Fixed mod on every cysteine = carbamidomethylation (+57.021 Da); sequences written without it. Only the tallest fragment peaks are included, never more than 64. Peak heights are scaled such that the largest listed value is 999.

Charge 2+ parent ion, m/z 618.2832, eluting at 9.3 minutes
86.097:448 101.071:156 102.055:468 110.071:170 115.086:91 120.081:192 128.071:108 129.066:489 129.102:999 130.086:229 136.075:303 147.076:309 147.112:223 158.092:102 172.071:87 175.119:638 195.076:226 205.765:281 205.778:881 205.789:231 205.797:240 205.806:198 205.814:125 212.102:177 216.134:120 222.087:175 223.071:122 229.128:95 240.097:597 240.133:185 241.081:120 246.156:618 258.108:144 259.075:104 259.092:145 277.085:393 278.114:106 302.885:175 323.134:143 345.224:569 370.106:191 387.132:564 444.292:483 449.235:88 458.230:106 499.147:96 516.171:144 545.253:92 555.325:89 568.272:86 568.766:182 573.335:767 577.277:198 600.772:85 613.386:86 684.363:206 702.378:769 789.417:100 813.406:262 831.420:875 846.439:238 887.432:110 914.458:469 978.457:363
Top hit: EQM[Oxidation]EEEVVAR [99%]
Modifications: oxidation on M3 | Theoretical neutral mass: 1234.5500 Da | Precursor neutral mass: 1234.552 Da | Order not fixed by the main ion series: E1-Q2
Fragment annotation: 101.071: Imm-Q; 102.055: a1; 158.092: y1-NH3; 175.119: y1; 229.128: y2-NH3; 240.097: b2-H2O; 241.081: b2-NH3; 246.156: y2; 258.108: b2; 259.075: M[Oxidation]E-H2O internal; 259.092: EE internal; 277.085: M[Oxidation]E internal; 345.224: y3; 387.132: b3-H2O; 444.292: y4; 516.171: b4-H2O; 545.253: y9-NH3^2+; 555.325: y5-H2O; 573.335: y5; 684.363: y6-H2O; 702.378: y6; 813.406: y7-H2O; 831.420: y7; 914.458: y8-CH4SO; 978.457: y8

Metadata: Sample organism: Mus musculus. Recorded for this sample: treatment: IgG control pull-down. Proteolytic enzyme: trypsin. The measurements used Q Exactive as the mass spectrometer and HCD for fragmentation.